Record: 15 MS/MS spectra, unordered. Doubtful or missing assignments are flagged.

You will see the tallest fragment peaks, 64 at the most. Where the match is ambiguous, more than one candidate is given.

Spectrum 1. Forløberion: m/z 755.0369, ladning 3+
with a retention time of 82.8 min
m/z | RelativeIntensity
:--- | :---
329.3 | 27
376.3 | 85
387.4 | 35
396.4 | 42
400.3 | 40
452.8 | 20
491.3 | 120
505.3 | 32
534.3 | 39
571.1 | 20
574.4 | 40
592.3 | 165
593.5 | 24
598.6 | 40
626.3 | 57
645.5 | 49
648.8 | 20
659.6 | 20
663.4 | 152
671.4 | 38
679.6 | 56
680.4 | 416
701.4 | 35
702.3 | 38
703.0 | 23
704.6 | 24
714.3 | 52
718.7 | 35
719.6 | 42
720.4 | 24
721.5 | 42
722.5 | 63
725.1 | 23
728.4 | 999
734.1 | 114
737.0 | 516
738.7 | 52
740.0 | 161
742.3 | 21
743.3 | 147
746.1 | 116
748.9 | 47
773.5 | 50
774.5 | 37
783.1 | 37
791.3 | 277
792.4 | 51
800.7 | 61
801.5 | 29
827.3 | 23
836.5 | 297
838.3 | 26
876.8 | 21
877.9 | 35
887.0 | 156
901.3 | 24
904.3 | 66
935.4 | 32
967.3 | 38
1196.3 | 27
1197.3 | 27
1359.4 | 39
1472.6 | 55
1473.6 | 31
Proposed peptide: [TMT6plex]-VADYC[Carbamidomethyl]EN[Deamidated]NYIQATDK[TMT6plex] [tentative, 55%]; else [TMT6plex]-VADYC[Carbamidomethyl]ENN[Deamidated]YIQATDK[TMT6plex] [tentative, 40%]
Same sequence; the site is what is uncertain.
Labelled peaks (first sequence):
m/z 329.3: b1
m/z 376.3: y1
m/z 400.3: b2
m/z 452.8: y6++
m/z 491.3: y2
m/z 534.3: y7++
m/z 574.4: y3-H2O
m/z 592.3: y3
m/z 593.5: y3 isotope
m/z 645.5: y4-H2O
m/z 648.8: y9++
m/z 663.4: y4
m/z 680.4: b9++
m/z 737.0: b10++
m/z 773.5: y5-H2O
m/z 791.3: y5
m/z 792.4: y5 isotope
m/z 836.5: b12++
m/z 877.9: b13-H2O++
m/z 887.0: b13++
m/z 935.4: b14-H2O++
m/z 1472.6: b10
m/z 1473.6: b10 isotope

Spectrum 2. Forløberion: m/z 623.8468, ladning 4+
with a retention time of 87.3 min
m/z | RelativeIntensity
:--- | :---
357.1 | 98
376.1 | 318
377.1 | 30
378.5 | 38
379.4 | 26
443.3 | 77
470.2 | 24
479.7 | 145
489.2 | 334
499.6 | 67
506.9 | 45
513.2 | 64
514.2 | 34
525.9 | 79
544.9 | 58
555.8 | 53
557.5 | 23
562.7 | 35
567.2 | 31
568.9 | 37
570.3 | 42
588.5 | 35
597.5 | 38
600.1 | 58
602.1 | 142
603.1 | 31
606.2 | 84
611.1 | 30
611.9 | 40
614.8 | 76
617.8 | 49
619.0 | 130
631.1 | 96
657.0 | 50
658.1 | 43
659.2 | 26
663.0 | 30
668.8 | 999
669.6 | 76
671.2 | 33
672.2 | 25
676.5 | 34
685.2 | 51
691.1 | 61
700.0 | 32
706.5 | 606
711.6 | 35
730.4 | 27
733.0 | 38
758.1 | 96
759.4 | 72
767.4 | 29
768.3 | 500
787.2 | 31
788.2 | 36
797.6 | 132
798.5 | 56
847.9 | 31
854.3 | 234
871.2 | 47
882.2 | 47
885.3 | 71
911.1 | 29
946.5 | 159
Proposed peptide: [TMT6plex]-EAVEEEGHQLLELIASHK[TMT6plex] isolated at M+2 [confident, 99%]
Labelled peaks:
m/z 376.1: y1
m/z 377.1: y1 isotope
m/z 513.2: y2
m/z 619.0: precursor-H2O++++
m/z 797.6: b12++
m/z 854.3: b13++
m/z 946.5: b15++

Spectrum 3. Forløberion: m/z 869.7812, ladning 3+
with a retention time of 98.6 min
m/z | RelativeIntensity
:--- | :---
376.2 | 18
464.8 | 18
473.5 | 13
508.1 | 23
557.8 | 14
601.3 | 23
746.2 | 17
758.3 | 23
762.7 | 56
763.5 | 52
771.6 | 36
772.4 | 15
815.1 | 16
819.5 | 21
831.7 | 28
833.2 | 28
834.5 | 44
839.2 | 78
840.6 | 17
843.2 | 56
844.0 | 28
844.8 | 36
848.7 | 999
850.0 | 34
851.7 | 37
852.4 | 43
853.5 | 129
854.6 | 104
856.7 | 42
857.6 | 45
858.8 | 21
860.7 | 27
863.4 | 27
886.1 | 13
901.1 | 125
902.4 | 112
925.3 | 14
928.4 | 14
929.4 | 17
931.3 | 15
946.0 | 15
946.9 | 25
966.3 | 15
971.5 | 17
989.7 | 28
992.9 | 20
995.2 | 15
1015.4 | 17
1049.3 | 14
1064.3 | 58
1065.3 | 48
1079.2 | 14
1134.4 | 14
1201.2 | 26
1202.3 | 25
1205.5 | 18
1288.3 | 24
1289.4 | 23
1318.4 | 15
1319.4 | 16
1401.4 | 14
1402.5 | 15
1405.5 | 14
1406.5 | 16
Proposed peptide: [TMT6plex]-NSTLTSLC[Carbamidomethyl]VLSHYPFFSTFR isolated at M+1 [confident, 99%]
Labelled peaks:
m/z 601.3: y9++
m/z 762.7: b12-H2O++
m/z 771.6: b12++
m/z 833.2: b6
m/z 853.5: b13++
m/z 863.4: precursor-H2O+++
m/z 901.1: y7
m/z 1064.3: y8
m/z 1065.3: y8 isotope
m/z 1201.2: y9
m/z 1202.3: y9 isotope
m/z 1288.3: y10
m/z 1289.4: y10 isotope

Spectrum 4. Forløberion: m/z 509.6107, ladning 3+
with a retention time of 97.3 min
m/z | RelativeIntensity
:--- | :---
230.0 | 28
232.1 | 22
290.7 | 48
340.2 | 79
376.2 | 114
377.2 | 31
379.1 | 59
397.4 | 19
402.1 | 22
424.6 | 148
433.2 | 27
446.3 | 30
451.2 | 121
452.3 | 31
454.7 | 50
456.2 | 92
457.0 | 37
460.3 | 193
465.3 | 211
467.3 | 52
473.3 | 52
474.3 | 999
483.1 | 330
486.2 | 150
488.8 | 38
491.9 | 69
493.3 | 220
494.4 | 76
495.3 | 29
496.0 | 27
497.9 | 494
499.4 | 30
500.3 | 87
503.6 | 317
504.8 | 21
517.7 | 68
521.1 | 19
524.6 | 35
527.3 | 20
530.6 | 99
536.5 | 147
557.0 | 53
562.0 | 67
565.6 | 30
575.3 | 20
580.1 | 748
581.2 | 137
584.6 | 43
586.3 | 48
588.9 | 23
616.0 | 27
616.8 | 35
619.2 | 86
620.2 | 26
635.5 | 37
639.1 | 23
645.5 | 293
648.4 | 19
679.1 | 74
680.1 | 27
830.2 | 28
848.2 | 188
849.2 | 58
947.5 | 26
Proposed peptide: [TMT6plex]-LLYNN[Deamidated]VSNFGR [tentative, 55%]; else [TMT6plex]-LLYN[Deamidated]NVSNFGR [tentative, 40%]
Same sequence; the site is what is uncertain.
Labelled peaks (first sequence):
m/z 232.1: y2
m/z 290.7: y5++
m/z 340.2: y6++
m/z 379.1: y3
m/z 424.6: b5++
m/z 454.7: y8++
m/z 456.2: b2
m/z 465.3: b6-H2O++
m/z 474.3: b6++
m/z 493.3: y4
m/z 494.4: y4 isotope
m/z 503.6: precursor-H2O+++
m/z 517.7: b7++
m/z 536.5: y9++
m/z 580.1: y5
m/z 581.2: y5 isotope
m/z 619.2: b3
m/z 620.2: b3 isotope
m/z 679.1: y6
m/z 680.1: y6 isotope
m/z 848.2: b5
m/z 849.2: b5 isotope
m/z 947.5: b6

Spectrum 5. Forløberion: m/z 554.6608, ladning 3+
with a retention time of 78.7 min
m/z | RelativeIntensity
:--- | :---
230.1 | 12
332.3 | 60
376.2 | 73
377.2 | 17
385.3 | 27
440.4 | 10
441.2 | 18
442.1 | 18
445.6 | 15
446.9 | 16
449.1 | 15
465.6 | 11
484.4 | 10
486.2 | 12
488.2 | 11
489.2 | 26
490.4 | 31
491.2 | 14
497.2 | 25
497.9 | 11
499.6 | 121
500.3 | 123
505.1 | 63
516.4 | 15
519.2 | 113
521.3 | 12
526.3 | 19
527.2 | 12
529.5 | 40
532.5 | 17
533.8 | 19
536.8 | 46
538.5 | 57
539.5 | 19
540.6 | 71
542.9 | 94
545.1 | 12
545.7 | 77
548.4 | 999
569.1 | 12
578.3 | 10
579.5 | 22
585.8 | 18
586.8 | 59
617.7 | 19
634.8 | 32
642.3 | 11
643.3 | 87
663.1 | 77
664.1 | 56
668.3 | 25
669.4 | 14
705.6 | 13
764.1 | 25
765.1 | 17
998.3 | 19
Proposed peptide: [TMT6plex]-ILIVTQTPPYMR isolated at M+1 [doubtful, 35%]
Labelled peaks:
m/z 497.2: y8++
m/z 500.3: b7++
m/z 663.1: y5
m/z 668.3: b4
m/z 669.4: b4 isotope
m/z 764.1: y6

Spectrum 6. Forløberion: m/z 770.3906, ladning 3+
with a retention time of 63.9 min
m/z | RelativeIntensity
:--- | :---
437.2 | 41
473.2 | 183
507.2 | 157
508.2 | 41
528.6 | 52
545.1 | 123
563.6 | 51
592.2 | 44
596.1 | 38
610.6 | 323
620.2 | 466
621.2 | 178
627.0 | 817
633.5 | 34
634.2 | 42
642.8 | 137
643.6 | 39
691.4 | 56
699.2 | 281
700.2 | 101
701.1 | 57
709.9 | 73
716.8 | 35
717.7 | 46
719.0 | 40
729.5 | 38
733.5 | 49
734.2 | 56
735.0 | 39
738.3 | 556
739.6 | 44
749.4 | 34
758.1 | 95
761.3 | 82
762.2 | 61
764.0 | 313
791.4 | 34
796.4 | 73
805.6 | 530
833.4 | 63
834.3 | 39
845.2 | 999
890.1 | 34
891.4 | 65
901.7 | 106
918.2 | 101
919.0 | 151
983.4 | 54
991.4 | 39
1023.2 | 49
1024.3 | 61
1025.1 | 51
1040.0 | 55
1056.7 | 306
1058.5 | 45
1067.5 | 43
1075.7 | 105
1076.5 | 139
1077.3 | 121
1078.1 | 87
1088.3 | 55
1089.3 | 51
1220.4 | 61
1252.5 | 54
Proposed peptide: unknown

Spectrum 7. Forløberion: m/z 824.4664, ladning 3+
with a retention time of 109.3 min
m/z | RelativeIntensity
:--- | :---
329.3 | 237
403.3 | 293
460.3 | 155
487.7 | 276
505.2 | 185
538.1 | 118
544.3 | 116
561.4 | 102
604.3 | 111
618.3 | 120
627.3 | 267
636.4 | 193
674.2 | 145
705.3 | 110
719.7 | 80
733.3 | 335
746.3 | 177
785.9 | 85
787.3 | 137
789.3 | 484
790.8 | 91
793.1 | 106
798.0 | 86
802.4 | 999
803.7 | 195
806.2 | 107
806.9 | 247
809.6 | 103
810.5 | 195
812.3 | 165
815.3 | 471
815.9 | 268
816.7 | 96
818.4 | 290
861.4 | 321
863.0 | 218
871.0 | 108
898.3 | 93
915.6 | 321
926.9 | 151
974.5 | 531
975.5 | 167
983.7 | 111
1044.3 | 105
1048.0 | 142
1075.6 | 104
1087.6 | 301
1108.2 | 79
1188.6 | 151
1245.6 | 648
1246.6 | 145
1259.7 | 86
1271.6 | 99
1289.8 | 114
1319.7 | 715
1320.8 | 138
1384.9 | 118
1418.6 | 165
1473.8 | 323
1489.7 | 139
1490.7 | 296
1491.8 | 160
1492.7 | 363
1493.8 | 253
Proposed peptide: [TMT6plex]-QFEQLQAAIHTDLGALEK[TMT6plex] isolated at M+1 [fairly confident, 90%]
Labelled peaks:
m/z 505.2: y2 or b2
m/z 618.3: y3
m/z 705.3: y17+++
m/z 746.3: y5
m/z 806.9: b12++
m/z 818.4: precursor-H2O+++
m/z 863.0: b13++
m/z 926.9: b15++
m/z 974.5: y7
m/z 975.5: y7 isotope
m/z 983.7: y16++ or b16++
m/z 1048.0: b17++ or y17-H2O++
m/z 1075.6: y8

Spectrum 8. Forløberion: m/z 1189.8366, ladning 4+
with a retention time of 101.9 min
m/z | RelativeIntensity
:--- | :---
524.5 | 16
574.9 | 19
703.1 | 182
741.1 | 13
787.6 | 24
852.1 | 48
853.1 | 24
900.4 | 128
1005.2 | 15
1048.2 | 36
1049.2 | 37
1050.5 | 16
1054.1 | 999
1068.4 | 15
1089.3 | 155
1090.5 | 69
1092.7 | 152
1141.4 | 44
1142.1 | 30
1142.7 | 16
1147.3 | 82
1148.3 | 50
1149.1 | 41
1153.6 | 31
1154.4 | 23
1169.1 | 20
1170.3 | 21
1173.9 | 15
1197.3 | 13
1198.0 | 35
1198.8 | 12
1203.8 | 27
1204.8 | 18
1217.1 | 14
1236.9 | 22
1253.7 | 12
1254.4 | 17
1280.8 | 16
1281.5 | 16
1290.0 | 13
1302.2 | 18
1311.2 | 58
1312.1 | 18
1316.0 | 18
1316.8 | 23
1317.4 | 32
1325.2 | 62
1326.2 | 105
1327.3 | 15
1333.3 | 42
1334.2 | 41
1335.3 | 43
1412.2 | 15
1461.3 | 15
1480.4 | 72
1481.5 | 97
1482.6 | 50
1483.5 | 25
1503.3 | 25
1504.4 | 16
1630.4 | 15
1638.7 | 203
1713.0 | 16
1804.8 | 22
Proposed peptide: [TMT6plex]-EMDSC[Carbamidomethyl]PVVGEFPSQNDINLSEAPPLPQPEVIHNMTEFK[TMT6plex] isolated at M+2 [tentative, 60%]; else [TMT6plex]-EMDSC[Carbamidomethyl]PVVGEFPSQNDINLSEAPPLPQPEVIHN[Deamidated]MTEFK[TMT6plex] isolated at M+1 [doubtful, 15%]; else [TMT6plex]-EMDSC[Carbamidomethyl]PVVGEFPSQNDINLSEAPPLPQ[Deamidated]PEVIHNMTEFK[TMT6plex] isolated at M+1 [doubtful, 5%]
The 1 Da shift has two readings: isotope or deamidation.
Labelled peaks (first sequence):
m/z 852.1: b5
m/z 853.1: b5 isotope
m/z 900.4: y13++
m/z 1048.2: b7
m/z 1089.3: y17++
m/z 1092.7: y27+++
m/z 1147.3: b8
m/z 1148.3: b8 isotope
m/z 1153.6: y18++
m/z 1333.3: b10
m/z 1334.2: b10 isotope
m/z 1480.4: b11
m/z 1481.5: y24++

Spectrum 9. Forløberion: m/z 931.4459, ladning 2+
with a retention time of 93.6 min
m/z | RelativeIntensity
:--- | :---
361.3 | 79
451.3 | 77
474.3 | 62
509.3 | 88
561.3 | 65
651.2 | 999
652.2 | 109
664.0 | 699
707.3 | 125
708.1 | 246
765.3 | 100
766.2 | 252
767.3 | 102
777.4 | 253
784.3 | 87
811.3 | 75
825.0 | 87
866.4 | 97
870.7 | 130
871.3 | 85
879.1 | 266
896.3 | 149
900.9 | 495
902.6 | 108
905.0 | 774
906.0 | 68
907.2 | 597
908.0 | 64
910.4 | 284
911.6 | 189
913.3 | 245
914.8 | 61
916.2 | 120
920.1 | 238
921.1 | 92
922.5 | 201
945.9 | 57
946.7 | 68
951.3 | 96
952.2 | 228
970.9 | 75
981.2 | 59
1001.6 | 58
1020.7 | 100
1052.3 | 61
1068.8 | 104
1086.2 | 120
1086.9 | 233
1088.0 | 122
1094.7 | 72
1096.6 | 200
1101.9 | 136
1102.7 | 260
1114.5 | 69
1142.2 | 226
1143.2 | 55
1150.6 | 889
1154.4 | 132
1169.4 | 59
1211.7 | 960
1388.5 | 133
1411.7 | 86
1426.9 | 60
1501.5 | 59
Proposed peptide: [TMT6plex]-MISSYVGEN[Deamidated]AEFER [confident, 99%]
Labelled peaks:
m/z 361.3: b1
m/z 451.3: y3
m/z 474.3: b2
m/z 561.3: b3
m/z 651.2: y5
m/z 652.2: y5 isotope
m/z 766.2: y6
m/z 767.3: y6 isotope
m/z 811.3: b5
m/z 910.4: b6
m/z 922.5: precursor-H2O++
m/z 952.2: y8
m/z 1096.6: b8
m/z 1211.7: b9
m/z 1388.5: y12
m/z 1411.7: b11
m/z 1501.5: y13

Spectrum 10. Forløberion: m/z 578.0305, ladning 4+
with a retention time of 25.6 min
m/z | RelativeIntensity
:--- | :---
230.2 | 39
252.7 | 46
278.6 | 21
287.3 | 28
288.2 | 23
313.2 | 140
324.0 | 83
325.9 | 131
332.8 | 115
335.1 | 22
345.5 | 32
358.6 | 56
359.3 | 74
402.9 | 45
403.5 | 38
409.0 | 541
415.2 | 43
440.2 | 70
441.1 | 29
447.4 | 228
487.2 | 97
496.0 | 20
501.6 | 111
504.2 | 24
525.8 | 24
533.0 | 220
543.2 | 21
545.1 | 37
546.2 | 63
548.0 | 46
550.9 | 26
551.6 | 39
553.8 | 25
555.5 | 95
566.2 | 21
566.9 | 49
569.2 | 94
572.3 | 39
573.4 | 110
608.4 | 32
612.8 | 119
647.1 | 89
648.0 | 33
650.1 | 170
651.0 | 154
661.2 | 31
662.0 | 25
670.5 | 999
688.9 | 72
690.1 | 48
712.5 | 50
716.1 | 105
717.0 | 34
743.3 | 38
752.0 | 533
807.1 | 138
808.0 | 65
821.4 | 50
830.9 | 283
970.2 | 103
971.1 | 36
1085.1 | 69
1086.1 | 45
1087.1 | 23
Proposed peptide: [TMT6plex]-EQC[Carbamidomethyl]C[Carbamidomethyl]YN[Deamidated]C[Carbamidomethyl]GK[TMT6plex]PGHLAR [confident, 98%]
Labelled peaks:
m/z 324.0: b3++
m/z 325.9: y6++
m/z 409.0: y9+++
m/z 447.4: y10+++
m/z 487.2: b2
m/z 501.6: y11+++
m/z 504.2: y7++
m/z 533.0: y8++
m/z 573.4: precursor-H2O++++
m/z 612.8: y9++
m/z 647.1: b3
m/z 648.0: b3 isotope
m/z 650.1: y6
m/z 670.5: y10++
m/z 752.0: y11++
m/z 807.1: b4
m/z 808.0: b4 isotope
m/z 970.2: b5
m/z 971.1: b5 isotope
m/z 1085.1: b6
m/z 1086.1: b6 isotope

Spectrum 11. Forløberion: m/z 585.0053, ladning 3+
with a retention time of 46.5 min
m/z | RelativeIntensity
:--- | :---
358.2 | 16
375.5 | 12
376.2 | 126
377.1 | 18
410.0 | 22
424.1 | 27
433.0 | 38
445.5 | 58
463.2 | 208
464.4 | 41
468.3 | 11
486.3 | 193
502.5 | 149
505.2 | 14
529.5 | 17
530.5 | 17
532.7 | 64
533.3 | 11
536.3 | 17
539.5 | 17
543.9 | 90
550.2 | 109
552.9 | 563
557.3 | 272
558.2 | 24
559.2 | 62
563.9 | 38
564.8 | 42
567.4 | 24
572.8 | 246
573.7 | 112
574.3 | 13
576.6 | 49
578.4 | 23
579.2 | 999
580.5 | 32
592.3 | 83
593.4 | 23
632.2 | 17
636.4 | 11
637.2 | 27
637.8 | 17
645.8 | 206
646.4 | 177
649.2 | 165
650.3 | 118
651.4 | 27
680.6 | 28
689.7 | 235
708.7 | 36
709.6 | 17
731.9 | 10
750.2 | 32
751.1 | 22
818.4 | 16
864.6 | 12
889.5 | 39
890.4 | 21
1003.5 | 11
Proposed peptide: none found

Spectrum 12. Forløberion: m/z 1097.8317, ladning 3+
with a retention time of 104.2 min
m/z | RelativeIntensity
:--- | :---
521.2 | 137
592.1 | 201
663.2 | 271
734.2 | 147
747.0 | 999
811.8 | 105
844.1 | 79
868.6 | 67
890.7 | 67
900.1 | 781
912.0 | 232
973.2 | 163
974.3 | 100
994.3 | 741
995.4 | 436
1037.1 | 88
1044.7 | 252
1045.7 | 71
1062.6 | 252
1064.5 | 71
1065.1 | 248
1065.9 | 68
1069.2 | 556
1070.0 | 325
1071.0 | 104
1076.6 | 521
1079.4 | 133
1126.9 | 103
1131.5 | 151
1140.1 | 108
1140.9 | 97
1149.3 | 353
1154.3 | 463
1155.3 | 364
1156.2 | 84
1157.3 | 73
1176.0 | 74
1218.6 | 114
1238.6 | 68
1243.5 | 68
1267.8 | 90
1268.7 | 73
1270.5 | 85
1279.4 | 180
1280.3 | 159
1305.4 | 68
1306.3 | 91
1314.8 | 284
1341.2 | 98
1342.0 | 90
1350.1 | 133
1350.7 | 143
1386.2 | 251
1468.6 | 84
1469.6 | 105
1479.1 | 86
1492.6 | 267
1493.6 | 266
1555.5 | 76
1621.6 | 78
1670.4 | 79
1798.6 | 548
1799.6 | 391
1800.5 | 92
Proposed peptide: [TMT6plex]-TGLDDLEASSSYSNEPQLC[Carbamidomethyl]PYAAAGEC[Carbamidomethyl]R isolated at M+1 [confident, 98%]
Labelled peaks:
m/z 521.2: y4
m/z 592.1: y5
m/z 663.2: y6
m/z 734.2: y7
m/z 747.0: y13++
m/z 811.8: y14++
m/z 868.6: y15++
m/z 890.7: b15-H2O++
m/z 900.1: b15++
m/z 912.0: y16++
m/z 994.3: y9
m/z 995.4: y9 isotope
m/z 1037.1: y18++
m/z 1069.2: b18++
m/z 1131.5: b9
m/z 1140.1: b19-H2O++
m/z 1149.3: b19++
m/z 1154.3: y10
m/z 1155.3: y10 isotope
m/z 1218.6: b10
m/z 1279.4: b21++
m/z 1314.8: b22++
m/z 1341.2: b23-H2O++
m/z 1350.1: b23++
m/z 1468.6: b12
m/z 1469.6: b26-H2O++
m/z 1479.1: b26++
m/z 1492.6: y13
m/z 1493.6: y13 isotope
m/z 1555.5: b13
m/z 1621.6: y14
m/z 1798.6: b15
m/z 1799.6: b15 isotope

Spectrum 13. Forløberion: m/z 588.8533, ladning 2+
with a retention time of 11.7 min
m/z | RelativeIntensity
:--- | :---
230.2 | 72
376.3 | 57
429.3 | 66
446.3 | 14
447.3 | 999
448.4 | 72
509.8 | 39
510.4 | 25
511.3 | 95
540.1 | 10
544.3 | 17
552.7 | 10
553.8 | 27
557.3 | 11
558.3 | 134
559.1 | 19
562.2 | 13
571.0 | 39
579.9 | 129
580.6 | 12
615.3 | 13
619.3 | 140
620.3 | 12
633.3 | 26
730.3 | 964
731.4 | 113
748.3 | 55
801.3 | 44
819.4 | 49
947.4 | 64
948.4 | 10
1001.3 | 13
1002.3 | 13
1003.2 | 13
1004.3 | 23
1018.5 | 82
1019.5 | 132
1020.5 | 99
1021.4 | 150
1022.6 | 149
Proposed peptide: K[TMT6plex]AEGDAK[TMT6plex] [leaning, 80%]; else [TMT6plex]-KAEGDAK[TMT6plex] [doubtful, 10%]
Same sequence; the site is what is uncertain.
Labelled peaks (first sequence):
m/z 376.3: y1
m/z 447.3: y2
m/z 448.4: y2 isotope
m/z 558.3: b3
m/z 559.1: b3 isotope
m/z 562.2: y3
m/z 579.9: precursor-H2O++
m/z 615.3: b4
m/z 619.3: y4
m/z 620.3: y4 isotope
m/z 730.3: b5
m/z 731.4: b5 isotope
m/z 748.3: y5
m/z 819.4: y6

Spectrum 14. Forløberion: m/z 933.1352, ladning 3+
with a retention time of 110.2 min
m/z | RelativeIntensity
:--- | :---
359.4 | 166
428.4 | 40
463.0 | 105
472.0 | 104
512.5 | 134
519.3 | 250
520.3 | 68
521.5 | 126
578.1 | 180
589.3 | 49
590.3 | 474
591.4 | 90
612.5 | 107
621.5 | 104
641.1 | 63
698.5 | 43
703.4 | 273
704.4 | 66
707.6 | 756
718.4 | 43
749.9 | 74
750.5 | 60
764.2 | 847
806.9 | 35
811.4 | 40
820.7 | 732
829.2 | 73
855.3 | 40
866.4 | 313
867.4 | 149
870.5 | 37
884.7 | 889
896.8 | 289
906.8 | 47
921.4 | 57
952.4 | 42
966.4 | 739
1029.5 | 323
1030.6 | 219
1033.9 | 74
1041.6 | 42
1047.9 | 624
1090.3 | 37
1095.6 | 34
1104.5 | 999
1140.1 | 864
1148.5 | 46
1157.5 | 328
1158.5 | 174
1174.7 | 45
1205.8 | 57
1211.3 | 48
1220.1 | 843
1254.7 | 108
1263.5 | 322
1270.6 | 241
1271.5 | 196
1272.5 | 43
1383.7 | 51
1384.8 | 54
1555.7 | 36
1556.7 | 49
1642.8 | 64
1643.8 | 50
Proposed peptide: [TMT6plex]-MVEEHSVLSGDILQ[Deamidated]YYLAC[Carbamidomethyl]SPR [leaning, 65%]; else [TMT6plex]-MVEEHSVLSGDILQYYLAC[Carbamidomethyl]SPR isolated at M+1 [doubtful, 25%]
The 1 Da shift has two readings: isotope or deamidation.
Labelled peaks (first sequence):
m/z 359.4: y3
m/z 428.4: b5++
m/z 463.0: b6-H2O++
m/z 472.0: b6++
m/z 512.5: b7-H2O++
m/z 519.3: y4
m/z 520.3: y4 isotope
m/z 521.5: b7++
m/z 578.1: b8++
m/z 589.3: b3
m/z 590.3: y5
m/z 591.4: y5 isotope
m/z 612.5: b9-H2O++
m/z 621.5: b9++
m/z 698.5: b11-H2O++
m/z 703.4: y6
m/z 704.4: y6 isotope
m/z 707.6: b11++
m/z 718.4: b4
m/z 750.5: y12++
m/z 764.2: b12++
m/z 811.4: b13-H2O++
m/z 820.7: b13++
m/z 855.3: b5
m/z 866.4: y7
m/z 867.4: y7 isotope
m/z 884.7: b14++
m/z 966.4: b15++
m/z 1029.5: y8
m/z 1030.6: y8 isotope
m/z 1041.6: b7
m/z 1047.9: b16++
m/z 1095.6: b17-H2O++
m/z 1104.5: b17++
m/z 1140.1: b18++
m/z 1220.1: b19++
m/z 1254.7: b20-H2O++ or y10-NH3
m/z 1263.5: b20++
m/z 1270.6: a10
m/z 1384.8: y11
m/z 1556.7: y13

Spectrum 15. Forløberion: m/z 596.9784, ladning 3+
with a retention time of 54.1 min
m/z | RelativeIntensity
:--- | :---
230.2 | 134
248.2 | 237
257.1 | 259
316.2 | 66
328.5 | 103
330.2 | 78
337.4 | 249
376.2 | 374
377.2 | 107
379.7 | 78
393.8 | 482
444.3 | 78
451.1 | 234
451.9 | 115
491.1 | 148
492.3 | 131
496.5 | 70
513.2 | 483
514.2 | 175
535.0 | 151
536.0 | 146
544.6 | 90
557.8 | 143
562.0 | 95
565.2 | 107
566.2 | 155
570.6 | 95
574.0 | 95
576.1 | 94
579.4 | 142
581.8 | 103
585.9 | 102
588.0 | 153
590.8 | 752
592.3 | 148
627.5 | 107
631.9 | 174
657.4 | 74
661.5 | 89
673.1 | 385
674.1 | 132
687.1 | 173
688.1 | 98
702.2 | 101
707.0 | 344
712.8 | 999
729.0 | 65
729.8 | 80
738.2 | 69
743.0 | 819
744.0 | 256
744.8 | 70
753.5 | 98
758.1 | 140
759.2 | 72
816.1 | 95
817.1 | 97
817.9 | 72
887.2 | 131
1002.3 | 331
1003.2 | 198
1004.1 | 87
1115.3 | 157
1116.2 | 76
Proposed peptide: [TMT6plex]-TC[Carbamidomethyl]PVAEDIC[Carbamidomethyl]HK[TMT6plex] isolated at M+1 [confident, 99%]
Labelled peaks:
m/z 257.1: y2++
m/z 376.2: y1
m/z 377.2: y1 isotope
m/z 379.7: b5++
m/z 393.8: y4++
m/z 444.3: b6++
m/z 451.1: y5++
m/z 491.1: b2
m/z 513.2: y2
m/z 514.2: y2 isotope
m/z 588.0: b3
m/z 590.8: precursor-H2O+++
m/z 673.1: y3
m/z 674.1: y3 isotope
m/z 687.1: b4
m/z 688.1: b4 isotope
m/z 707.0: b10++
m/z 729.0: y10++
m/z 758.1: b5
m/z 759.2: b5 isotope
m/z 887.2: b6
m/z 1002.3: b7
m/z 1003.2: b7 isotope
m/z 1115.3: b8
m/z 1116.2: b8 isotope

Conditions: Origin (species): Mus musculus. The digest was prepared with trypsin. Fragmentation by CID. Fragments were measured at unit resolution, so match them within 0.5 m/z.